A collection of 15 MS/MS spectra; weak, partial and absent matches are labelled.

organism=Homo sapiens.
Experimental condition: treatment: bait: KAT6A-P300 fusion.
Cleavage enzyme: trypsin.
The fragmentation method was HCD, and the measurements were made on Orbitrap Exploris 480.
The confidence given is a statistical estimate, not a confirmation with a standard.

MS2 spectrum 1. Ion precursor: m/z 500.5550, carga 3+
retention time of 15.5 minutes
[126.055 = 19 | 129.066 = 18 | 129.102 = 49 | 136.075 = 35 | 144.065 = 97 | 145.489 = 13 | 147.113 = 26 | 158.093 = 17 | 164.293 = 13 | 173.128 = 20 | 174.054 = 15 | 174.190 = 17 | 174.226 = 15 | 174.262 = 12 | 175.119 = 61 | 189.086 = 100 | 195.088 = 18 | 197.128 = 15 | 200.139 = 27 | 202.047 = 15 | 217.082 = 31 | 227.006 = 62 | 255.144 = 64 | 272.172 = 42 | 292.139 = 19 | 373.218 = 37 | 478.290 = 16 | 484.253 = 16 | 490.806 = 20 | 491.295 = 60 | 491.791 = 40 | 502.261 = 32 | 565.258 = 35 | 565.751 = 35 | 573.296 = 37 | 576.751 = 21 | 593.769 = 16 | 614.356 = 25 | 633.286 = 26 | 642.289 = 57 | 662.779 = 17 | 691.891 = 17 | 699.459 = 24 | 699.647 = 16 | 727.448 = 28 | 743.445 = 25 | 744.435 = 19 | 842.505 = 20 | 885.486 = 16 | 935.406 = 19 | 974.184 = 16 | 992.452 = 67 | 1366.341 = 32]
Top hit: DTPGHGSGW(diox)AETPR
Reliability: probable
Ions assigned:
158.093	y1-NH3
175.119	y1
189.086	a2
195.088	internal-GH
217.082	b2
255.144	y2-NH3
272.172	y2
292.139	internal-PGH
373.218	y3
484.253	y4-H2O
502.261	y4
565.258	y10++
573.296	y5
593.769	y11++
633.286	y12-H2O++
642.289	y12++
935.406	y8
992.452	y9

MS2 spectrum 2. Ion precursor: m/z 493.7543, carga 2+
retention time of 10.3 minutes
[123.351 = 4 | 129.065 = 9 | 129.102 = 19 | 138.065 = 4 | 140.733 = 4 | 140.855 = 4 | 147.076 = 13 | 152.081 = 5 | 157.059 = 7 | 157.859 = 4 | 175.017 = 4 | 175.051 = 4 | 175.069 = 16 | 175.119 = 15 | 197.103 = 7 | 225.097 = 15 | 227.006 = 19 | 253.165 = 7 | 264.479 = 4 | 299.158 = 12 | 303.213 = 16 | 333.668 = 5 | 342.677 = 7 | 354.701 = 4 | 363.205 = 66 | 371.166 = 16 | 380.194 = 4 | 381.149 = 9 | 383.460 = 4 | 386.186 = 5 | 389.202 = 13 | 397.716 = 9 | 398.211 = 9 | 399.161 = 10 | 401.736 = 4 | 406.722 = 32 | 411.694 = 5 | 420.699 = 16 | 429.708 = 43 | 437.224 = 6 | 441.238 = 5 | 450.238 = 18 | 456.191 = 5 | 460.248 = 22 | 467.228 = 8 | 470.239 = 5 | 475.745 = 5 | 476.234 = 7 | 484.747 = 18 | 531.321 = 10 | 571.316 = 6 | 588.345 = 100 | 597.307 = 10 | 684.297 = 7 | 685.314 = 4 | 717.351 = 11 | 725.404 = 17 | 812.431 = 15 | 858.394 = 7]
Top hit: SSSHGLDRK
Reliability: secure
Ions assigned:
129.102	y1-H2O
147.076	a2
157.059	b2-H2O
175.069	b2
197.103	internal-SH-CO
225.097	internal-SH
303.213	y2
363.205	y6++
371.166	a4
381.149	b4-H2O
397.716	y7-H2O++
398.211	y7-NH3++
399.161	b4
406.722	y7++
411.694	b8-H2O++
420.699	b8++
441.238	y8-H2O++
450.238	y8++
484.747	parent-H2O++
531.321	y4
571.316	y5-NH3
588.345	y5
684.297	b7
725.404	y6
812.431	y7

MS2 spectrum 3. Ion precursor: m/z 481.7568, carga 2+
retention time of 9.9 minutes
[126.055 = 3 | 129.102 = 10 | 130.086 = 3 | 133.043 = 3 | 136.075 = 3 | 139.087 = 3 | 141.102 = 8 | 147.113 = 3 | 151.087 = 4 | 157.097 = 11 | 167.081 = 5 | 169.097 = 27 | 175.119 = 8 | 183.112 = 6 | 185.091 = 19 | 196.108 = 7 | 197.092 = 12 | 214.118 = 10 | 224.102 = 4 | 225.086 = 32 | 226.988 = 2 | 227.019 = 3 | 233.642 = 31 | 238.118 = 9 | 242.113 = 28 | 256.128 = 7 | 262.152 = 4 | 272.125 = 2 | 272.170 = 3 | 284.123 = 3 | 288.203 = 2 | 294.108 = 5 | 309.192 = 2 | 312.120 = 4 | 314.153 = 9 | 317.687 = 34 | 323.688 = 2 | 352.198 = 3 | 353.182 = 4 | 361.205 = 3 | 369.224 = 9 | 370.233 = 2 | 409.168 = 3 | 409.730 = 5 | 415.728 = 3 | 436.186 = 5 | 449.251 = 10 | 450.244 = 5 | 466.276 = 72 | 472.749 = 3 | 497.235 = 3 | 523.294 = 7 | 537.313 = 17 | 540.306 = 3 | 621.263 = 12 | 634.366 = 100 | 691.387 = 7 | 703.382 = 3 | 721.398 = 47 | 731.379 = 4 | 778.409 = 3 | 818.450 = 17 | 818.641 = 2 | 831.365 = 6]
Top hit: (cam)-SPSPAPPPR
Reliability: favoured
Ions assigned:
141.102	internal-PA-CO
157.097	internal-PS-CO
167.081	internal-PS-H2O
169.097	internal-PA
175.119	y1
185.091	internal-PS
214.118	a2
224.102	b2-H2O
233.642	y4++
238.118	internal-SPA-H2O
242.113	b2
256.128	internal-SPA
272.170	y2
317.687	y6++
352.198	y3-NH3
353.182	internal-PSPA
361.205	y7++
369.224	y3
409.730	y8++
449.251	y4-NH3
466.276	y4
472.749	parent-H2O++
497.235	b5
537.313	y5
634.366	y6
703.382	y7-H2O
721.398	y7
818.450	y8

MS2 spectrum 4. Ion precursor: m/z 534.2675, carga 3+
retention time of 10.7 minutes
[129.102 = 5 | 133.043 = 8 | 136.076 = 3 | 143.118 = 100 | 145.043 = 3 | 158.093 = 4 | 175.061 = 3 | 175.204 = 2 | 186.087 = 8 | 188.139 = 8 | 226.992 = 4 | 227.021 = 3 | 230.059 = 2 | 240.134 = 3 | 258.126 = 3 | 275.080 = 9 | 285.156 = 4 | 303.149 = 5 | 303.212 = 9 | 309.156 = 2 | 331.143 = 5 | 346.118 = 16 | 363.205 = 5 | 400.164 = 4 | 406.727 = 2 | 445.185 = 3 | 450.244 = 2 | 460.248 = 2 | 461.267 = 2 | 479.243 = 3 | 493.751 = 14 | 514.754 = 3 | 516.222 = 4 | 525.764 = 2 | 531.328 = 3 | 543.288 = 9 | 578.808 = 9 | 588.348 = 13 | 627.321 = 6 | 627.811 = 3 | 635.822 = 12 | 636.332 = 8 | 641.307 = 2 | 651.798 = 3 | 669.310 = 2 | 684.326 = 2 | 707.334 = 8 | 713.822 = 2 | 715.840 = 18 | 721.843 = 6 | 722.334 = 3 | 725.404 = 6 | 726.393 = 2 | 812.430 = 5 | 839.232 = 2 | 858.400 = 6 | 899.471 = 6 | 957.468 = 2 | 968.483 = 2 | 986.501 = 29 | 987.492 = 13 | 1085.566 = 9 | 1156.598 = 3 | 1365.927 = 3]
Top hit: (cam)-IC(cam)NAVSSSHGLDRK
Reliability: probable
Ions assigned:
129.102	y1-H2O
133.043	imm(C(cam))
143.118	a1
158.093	internal-NA-CO
186.087	internal-NA
275.080	internal-C(cam)N
285.156	internal-NAV
303.149	a2
303.212	y2
331.143	b2
346.118	internal-C(cam)NA
363.205	y6++
406.727	y7++
445.185	b3
450.244	y8++
493.751	y9++
516.222	b4
531.328	y4
543.288	y10++
578.808	y11++
588.348	y5
627.321	y12-NH3++
635.822	y12++
684.326	b6-H2O
707.334	y13-NH3++
715.840	y13++
725.404	y6
812.430	y7
899.471	y8
968.483	y9-H2O
986.501	y9
1085.566	y10
1156.598	y11

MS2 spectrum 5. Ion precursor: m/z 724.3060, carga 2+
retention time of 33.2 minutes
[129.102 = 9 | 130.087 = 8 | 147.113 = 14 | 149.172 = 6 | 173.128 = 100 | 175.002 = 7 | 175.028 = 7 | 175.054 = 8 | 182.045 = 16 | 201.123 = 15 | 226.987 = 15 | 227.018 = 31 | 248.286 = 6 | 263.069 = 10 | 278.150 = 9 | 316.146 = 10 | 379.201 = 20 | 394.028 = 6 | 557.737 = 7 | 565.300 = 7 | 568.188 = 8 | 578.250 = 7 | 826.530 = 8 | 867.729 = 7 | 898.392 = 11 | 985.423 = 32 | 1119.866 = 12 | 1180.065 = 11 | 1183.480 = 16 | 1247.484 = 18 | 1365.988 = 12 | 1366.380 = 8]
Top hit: SIDM(ox)SW(diox)DSVTMK
Reliability: probable
Ions assigned:
129.102	y1-H2O
130.087	y1-NH3
147.113	y1
173.128	a2
201.123	b2
263.069	internal-DM(ox)
278.150	y2
316.146	b3
379.201	y3
557.737	y9-H2O++
565.300	y5
898.392	y7
985.423	y8
1183.480	y10-CH4SO
1247.484	y10

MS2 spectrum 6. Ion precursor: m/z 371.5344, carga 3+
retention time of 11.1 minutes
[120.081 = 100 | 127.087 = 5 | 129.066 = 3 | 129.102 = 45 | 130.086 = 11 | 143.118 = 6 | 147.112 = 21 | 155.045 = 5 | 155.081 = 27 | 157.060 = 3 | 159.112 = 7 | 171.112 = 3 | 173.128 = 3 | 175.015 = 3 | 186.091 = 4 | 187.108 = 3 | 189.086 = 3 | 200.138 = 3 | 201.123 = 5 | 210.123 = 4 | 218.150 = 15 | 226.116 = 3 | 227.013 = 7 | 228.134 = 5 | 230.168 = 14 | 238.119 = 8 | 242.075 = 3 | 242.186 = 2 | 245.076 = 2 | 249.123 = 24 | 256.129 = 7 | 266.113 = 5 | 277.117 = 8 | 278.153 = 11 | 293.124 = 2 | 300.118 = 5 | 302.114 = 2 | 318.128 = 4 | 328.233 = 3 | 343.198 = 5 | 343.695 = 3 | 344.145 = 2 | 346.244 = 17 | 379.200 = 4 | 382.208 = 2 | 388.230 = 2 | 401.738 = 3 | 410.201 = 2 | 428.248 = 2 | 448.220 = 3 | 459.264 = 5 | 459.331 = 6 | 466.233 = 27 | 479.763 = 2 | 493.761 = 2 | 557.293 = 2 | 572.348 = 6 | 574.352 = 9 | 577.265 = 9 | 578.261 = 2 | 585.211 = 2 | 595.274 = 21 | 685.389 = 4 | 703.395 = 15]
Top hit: GPS(-h2o)SVEDIKAK
Reliability: uncertain
Close rivals: GPSS(-h2o)VEDIKAK, uncertain
Ions assigned (first sequence):
127.087	a2
129.102	y1-H2O
130.086	y1-NH3
147.112	y1
155.081	b2
200.138	y2-H2O
201.123	y2-NH3
218.150	y2
230.168	y4++
238.119	internal-S(-h2o)SV-H2O
256.129	internal-S(-h2o)SV
293.124	b4-H2O
328.233	y3-H2O
343.198	y6-H2O++
344.145	internal-VED
346.244	y3
382.208	a5
401.738	y7++
410.201	b5
428.248	internal-DIKA
459.331	y4
479.763	y9++
574.352	y5
685.389	y6-H2O
703.395	y6

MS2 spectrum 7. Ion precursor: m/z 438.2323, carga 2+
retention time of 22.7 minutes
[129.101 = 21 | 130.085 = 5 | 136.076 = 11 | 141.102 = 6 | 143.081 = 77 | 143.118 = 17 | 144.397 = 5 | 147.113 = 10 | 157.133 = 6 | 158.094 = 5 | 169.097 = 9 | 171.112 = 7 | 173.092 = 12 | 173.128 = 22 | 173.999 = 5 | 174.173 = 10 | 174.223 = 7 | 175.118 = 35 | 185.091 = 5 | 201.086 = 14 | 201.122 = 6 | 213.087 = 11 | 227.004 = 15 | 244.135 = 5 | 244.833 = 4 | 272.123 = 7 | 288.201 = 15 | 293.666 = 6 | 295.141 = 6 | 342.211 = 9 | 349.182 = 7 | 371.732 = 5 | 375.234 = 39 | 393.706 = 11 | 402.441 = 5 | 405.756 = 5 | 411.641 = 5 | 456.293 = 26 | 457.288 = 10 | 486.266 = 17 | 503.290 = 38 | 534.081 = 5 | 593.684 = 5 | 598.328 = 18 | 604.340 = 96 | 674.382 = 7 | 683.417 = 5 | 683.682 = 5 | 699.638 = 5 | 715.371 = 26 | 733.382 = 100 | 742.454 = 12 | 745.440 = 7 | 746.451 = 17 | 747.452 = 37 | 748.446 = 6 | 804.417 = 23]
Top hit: AAETQSLR
Reliability: secure
Ions assigned:
143.081	b2
158.094	y1-NH3
173.092	internal-AE-CO
173.128	internal-SL-CO
175.118	y1
201.086	internal-AE
201.122	internal-SL
272.123	b3
288.201	y2
293.666	y5-H2O++
375.234	y3
393.706	y7-H2O++
486.266	y4-NH3
503.290	y4
604.340	y5
715.371	y6-H2O
733.382	y6
804.417	y7

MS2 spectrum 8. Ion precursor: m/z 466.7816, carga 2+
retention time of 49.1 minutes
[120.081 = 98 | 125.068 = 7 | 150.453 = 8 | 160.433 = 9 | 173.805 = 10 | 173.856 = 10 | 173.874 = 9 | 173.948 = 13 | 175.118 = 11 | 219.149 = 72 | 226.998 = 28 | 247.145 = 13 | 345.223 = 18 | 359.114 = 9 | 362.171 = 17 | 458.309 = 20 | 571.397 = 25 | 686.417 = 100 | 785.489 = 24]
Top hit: FVDILGLR
Reliability: secure
Ions assigned:
120.081	imm(F)
175.118	y1
219.149	a2
247.145	b2
345.223	y3
362.171	b3
458.309	y4
571.397	y5
686.417	y6
785.489	y7

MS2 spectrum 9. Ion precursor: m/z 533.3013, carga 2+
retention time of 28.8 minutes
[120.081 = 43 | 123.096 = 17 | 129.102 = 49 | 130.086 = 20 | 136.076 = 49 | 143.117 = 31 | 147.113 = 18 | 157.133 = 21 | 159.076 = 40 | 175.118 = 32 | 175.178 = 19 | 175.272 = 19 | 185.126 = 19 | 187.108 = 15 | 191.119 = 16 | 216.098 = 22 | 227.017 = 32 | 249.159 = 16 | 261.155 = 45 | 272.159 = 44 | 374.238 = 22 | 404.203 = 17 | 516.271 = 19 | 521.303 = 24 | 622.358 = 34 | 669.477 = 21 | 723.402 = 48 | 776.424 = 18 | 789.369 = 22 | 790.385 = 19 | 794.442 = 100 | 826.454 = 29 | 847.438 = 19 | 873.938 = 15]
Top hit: TGIATTFINK
Reliability: secure
Ions assigned:
120.081	imm(F)
129.102	y1-H2O
130.086	y1-NH3
147.113	y1
159.076	b2
261.155	y2
272.159	b3
374.238	y3
521.303	y4
622.358	y5
723.402	y6
776.424	y7-H2O
794.442	y7

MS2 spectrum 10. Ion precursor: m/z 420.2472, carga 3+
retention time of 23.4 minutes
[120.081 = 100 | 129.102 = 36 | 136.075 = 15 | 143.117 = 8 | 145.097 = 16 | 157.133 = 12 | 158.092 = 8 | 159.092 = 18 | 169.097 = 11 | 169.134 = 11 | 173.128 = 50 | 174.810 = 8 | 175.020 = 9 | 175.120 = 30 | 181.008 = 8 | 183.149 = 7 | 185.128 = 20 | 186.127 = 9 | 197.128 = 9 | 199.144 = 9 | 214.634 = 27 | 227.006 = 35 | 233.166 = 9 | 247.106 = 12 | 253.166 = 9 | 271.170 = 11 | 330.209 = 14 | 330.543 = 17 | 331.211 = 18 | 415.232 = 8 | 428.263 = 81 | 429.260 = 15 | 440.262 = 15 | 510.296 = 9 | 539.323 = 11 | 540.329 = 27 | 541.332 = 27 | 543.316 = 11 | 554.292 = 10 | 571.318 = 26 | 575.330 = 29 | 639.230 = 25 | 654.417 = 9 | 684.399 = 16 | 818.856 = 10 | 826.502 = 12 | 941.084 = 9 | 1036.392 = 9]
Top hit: SAK(cam)AGVIFPVGR
Reliability: outside chance
Close rivals: (cam)-SAKAGVIFPVGR, outside chance
Ions assigned (first sequence):
120.081	imm(F)
158.092	y1-NH3
175.120	y1
214.634	y4++
331.211	y3
415.232	b4
428.263	y4
554.292	b6-NH3
571.318	b6
575.330	y5
684.399	b7

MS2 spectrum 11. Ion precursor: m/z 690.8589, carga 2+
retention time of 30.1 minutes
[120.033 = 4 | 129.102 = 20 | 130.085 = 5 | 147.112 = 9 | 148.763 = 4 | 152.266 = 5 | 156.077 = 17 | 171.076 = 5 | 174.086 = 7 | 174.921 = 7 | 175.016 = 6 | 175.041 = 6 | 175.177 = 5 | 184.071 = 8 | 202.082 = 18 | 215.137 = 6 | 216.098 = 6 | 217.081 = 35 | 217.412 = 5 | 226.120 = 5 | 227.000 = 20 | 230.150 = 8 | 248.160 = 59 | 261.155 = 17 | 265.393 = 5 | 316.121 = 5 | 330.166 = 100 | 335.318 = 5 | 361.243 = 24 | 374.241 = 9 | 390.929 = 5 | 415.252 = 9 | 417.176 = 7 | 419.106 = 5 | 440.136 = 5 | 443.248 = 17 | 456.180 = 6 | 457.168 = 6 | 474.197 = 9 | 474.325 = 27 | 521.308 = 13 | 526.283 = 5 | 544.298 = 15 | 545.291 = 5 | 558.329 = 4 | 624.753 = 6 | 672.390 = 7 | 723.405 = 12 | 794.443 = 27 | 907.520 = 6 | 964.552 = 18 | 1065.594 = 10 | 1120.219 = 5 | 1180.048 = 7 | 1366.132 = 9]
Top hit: (cam)-SGNTGIATTFINK
Reliability: favoured
Ions assigned:
129.102	y1-H2O
130.085	y1-NH3
147.112	y1
174.086	a2
184.071	b2-H2O
202.082	b2
261.155	y2
316.121	b3
374.241	y3
417.176	b4
456.180	b5-H2O
457.168	b5-NH3
474.197	b5
521.308	y4
723.405	y6
794.443	y7
907.520	y8
964.552	y9
1065.594	y10

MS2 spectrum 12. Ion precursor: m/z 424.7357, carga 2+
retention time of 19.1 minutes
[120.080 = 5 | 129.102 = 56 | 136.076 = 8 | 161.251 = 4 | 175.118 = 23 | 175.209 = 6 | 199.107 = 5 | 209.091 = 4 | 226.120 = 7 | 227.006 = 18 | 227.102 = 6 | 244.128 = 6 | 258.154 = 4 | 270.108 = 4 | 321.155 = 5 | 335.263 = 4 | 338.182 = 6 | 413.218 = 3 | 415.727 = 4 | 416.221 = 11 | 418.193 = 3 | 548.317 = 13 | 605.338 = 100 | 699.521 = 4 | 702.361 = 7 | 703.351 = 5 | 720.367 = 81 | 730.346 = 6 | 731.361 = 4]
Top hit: KDGPLYR
Reliability: secure
Ions assigned:
136.076	imm(Y)
175.118	y1
226.120	b2-H2O
227.102	b2-NH3
244.128	b2
270.108	internal-DGP
321.155	y2-NH3
338.182	y2
415.727	parent-H2O++
416.221	parent-NH3++
548.317	y4
605.338	y5
702.361	y6-H2O
720.367	y6

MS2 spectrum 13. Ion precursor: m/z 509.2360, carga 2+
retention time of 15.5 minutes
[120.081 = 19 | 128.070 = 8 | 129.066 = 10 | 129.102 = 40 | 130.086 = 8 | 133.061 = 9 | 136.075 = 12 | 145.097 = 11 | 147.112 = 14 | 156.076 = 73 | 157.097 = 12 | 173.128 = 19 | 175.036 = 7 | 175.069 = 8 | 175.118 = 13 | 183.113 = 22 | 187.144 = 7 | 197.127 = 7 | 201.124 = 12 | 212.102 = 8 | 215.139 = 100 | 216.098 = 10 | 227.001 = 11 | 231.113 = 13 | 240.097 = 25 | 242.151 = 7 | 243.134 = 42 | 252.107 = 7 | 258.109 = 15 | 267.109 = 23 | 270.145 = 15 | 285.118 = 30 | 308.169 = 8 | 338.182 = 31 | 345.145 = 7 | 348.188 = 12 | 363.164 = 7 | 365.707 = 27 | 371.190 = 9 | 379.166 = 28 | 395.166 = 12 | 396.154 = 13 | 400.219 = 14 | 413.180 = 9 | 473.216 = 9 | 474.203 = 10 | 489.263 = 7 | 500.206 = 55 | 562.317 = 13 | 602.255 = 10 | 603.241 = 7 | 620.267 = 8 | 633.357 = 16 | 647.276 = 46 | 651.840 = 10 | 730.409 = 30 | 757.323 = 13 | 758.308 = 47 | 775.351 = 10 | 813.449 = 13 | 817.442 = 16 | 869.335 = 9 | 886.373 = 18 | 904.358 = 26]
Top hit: IEQFSQEH
Reliability: secure
Ions assigned:
120.081	imm(F)
156.076	y1
215.139	a2
216.098	internal-SQ
240.097	internal-EQ-H2O
243.134	b2
258.109	internal-EQ
267.109	y2-H2O
285.118	y2
363.164	internal-QFS
371.190	b3
379.166	y6-H2O++
395.166	y3-H2O
396.154	y3-NH3
413.180	y3
500.206	y4
647.276	y5
757.323	y6-H2O
758.308	y6-NH3
775.351	y6
886.373	y7-H2O

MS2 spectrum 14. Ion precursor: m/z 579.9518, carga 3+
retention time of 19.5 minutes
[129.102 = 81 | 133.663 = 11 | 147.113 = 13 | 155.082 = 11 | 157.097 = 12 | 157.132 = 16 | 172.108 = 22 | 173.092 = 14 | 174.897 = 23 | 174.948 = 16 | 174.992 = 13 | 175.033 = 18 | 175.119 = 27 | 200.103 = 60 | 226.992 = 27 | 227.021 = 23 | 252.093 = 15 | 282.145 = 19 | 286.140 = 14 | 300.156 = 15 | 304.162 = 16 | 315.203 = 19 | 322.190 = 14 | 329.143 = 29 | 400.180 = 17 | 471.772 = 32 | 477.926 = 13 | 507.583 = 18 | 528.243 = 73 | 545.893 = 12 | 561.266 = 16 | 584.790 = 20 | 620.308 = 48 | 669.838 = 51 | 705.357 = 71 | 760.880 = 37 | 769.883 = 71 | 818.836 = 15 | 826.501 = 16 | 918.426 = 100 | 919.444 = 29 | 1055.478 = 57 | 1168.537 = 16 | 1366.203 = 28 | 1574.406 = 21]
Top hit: (carb)-GVEAVAIHGGKDQEER
Reliability: favoured
Ions assigned:
172.108	a2
175.119	y1
200.103	b2
282.145	internal-VEA-H2O
300.156	internal-VEA
304.162	y2
322.190	internal-AIH
329.143	b3
400.180	b4
528.243	y9++
561.266	y4
584.790	y10++
620.308	y11++
669.838	y12++
705.357	y13++
760.880	y14-H2O++
769.883	y14++
918.426	y8
1055.478	y9

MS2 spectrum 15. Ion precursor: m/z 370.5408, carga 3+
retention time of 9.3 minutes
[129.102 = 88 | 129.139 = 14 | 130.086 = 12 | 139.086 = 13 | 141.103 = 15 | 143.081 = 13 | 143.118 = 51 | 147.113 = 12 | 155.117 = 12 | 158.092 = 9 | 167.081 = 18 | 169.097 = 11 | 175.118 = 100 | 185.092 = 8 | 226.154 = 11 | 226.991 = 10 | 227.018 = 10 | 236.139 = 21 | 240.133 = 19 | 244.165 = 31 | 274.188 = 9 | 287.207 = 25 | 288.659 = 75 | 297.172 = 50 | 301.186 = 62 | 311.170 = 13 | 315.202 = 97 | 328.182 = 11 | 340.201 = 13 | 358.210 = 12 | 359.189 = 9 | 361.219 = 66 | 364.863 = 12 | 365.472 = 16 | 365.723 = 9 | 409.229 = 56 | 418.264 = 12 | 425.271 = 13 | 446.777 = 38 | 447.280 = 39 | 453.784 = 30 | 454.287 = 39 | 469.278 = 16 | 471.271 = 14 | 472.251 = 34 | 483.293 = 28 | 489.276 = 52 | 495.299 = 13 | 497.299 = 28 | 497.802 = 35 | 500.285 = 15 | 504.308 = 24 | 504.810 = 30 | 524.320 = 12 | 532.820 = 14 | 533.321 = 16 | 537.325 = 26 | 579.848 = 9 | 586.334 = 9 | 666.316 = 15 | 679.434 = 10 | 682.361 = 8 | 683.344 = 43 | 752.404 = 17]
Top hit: KAASPS(-h2o)PQSVR
Reliability: probable
Ions assigned:
158.092	y1-NH3
175.118	y1
236.139	y4-H2O++
274.188	y2
311.170	b7++
328.182	y6++
340.201	b4-H2O
358.210	b4
361.219	y3
364.863	parent-NH3+++
471.271	y4-H2O
472.251	y4-NH3
489.276	y4
586.334	y5
752.404	y7